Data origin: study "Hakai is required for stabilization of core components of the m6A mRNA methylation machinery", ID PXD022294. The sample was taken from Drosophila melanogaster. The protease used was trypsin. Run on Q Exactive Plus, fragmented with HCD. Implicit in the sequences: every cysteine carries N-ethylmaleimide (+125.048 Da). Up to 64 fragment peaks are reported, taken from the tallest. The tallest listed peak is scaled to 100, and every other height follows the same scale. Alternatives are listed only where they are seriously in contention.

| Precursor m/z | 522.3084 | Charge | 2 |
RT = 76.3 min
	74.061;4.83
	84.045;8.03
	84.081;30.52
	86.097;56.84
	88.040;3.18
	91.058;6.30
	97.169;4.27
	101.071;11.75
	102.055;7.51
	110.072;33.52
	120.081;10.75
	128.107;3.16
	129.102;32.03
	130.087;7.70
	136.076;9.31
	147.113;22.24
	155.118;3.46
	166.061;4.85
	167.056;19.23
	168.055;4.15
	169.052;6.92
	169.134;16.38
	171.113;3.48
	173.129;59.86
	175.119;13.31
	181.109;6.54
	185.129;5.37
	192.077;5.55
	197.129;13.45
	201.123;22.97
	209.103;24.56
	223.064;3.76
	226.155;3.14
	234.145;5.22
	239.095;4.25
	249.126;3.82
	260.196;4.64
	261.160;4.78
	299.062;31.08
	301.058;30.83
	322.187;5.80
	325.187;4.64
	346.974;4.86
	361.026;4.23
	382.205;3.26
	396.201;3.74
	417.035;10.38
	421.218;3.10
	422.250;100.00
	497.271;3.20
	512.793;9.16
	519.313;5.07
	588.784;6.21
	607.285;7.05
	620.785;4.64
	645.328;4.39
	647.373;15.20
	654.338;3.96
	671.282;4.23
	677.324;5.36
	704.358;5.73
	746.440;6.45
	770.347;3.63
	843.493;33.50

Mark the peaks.
  74.061 a1
  84.045 Q-NH3 immonium
  84.081 K-NH3 immonium
  86.097 L/I immonium
  101.071 Q immonium
  129.102 y1-H2O
  130.087 y1-NH3
  147.113 y1
  169.134 int. VP-CO
  173.129 a2
  185.129 int. AL
  197.129 int. VP
  201.123 b2
  234.145 y2
  325.187 int. PVQ
  422.250 y8++
  497.271 int. PVQTA
  519.313 y5
  647.373 y6
  746.440 y7
  843.493 y8

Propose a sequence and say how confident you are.
TVPVQTALSK (99%)
Apparently also in the isolation window: AHIFGQHVADYM[Oxidation]R, charge 3, m/z 520.92; its peaks: y1 175.119, b2 209.103, b3 322.187, b6 654.338, y5 671.282, y6 770.347